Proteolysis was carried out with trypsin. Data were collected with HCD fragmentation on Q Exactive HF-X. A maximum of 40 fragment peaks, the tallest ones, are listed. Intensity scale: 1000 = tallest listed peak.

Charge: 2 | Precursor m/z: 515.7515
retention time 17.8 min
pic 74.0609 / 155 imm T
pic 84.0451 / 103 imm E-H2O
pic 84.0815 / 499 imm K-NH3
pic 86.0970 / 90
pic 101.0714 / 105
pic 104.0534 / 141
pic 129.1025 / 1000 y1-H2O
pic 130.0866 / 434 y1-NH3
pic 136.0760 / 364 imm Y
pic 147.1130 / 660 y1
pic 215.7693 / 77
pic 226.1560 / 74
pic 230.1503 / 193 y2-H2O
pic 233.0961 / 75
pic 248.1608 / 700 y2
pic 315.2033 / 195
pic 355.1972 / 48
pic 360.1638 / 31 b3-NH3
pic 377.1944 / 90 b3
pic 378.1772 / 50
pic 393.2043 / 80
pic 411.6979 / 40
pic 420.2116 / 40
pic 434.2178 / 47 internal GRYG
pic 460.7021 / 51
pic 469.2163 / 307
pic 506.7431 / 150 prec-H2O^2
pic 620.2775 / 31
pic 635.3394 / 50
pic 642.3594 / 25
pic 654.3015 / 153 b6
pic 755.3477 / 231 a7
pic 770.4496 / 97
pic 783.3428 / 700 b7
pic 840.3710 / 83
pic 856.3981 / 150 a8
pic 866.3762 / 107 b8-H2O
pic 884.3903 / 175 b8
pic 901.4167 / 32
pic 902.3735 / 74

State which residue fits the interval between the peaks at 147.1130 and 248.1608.
Observed difference: 101.0478. Matching residue: threonine (T). Residue mass: 101.0477.

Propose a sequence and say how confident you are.
1. YGRYGGETK [99%]

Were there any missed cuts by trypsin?
It contains 1, located after R3.

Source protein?
Isoform 3 of Serine/arginine-rich splicing factor 7 (Srsf7, Q8BL97-3), residues 4 to 12.